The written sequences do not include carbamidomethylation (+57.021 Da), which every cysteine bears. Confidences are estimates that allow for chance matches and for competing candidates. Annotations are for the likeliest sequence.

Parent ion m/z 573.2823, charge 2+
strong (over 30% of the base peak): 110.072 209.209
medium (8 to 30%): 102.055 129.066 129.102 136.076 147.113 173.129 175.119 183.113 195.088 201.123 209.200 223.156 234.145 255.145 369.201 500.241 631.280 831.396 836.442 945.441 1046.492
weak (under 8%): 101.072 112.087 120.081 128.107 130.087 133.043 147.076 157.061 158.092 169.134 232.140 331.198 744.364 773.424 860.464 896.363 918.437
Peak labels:
175.12 y1 +R
232.14 y2 +G
369.20 y3 +H
500.24 y4 +M
631.28 y5 +M
744.36 y6 +L
831.40 y7 +S
945.44 y8 +N
1046.49 y9 +T
201.12 b2 +VT
158.09 y1-NH3
183.11 b2-H2O
173.13 a2
195.09 internal HG
110.07 H immonium
112.09 R-NH3 immonium
What it could be:
- VTNSLMMHGR (0.99)
Modified residues: none | Formula: C46H80N16O14S2 | Precursor mass error: +1.7 ppm | Bonds covered: 9 of 9 | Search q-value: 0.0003 | Precursor neutral mass: 1144.550 Da | Order taken from the database: none

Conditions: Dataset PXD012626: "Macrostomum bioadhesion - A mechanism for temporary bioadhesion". Organism(s): Macrostomum lignano. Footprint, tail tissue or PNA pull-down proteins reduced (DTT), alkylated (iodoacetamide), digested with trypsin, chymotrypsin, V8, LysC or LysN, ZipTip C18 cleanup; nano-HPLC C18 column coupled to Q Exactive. Sample conditions: strain: DV1; material: tail tissue; extract: deglycosylated. The proteins underwent trypsin digestion. Measured on Q Exactive (HCD).